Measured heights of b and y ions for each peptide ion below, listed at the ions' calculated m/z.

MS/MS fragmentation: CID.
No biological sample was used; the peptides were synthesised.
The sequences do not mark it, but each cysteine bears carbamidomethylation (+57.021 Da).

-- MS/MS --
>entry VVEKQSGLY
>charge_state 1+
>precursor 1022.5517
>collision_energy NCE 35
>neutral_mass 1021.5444
# Mass	Abund	ion
841.48	1.000	b8
824.41	0.300	y7
584.34	0.280	b5
695.37	0.210	y6
671.37	0.150	b6
728.39	0.110	b7
567.28	0.090	y5
456.28	0.070	b4
328.19	0.020	b3
923.48	0.020	y8

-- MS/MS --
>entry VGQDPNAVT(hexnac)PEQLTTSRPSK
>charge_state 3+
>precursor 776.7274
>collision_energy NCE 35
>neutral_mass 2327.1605
# Mass	Abund	ion
965.00	1.000	y16²⁺
1022.51	0.300	y17²⁺
400.18	0.150	b4
675.38	0.040	y6
823.93	0.040	y13²⁺
1115.05	0.040	y19²⁺
622.34	0.030	y11²⁺
244.15	0.020	y4²⁺
285.16	0.020	b3
682.32	0.020	b7
859.45	0.020	y14²⁺
916.47	0.020	y15²⁺
1086.54	0.020	y18²⁺
1243.66	0.020	y11
509.29	0.010	y9²⁺
574.33	0.010	y5
889.51	0.010	y8
999.49	0.010	b17²⁺

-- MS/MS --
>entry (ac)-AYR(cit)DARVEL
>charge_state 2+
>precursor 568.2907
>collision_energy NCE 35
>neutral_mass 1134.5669
# Mass	Abund	ion
502.74	1.000	b8²⁺
875.44	0.270	b7
776.37	0.240	b6
1004.48	0.220	b8
511.77	0.190	y8²⁺
438.22	0.110	b7²⁺
360.21	0.100	y3
549.23	0.080	b4
702.38	0.080	y6
516.31	0.070	y4
261.14	0.050	y2
620.27	0.050	b5
430.24	0.040	y7²⁺
434.20	0.040	b3
587.35	0.040	y5
859.46	0.030	y7
277.12	0.020	b2
388.69	0.010	b6²⁺

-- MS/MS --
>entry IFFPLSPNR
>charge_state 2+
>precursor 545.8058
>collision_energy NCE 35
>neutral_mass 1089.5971
# Mass	Abund	ion
683.38	1.000	y6
415.73	0.860	y7²⁺
830.45	0.500	y7
408.23	0.420	b3
261.16	0.360	b2
342.20	0.080	y6²⁺
473.25	0.070	y4
386.21	0.060	y3
618.36	0.040	b5
705.40	0.040	b6
586.33	0.030	y5
489.26	0.020	y8²⁺
505.28	0.010	b4
977.52	0.010	y8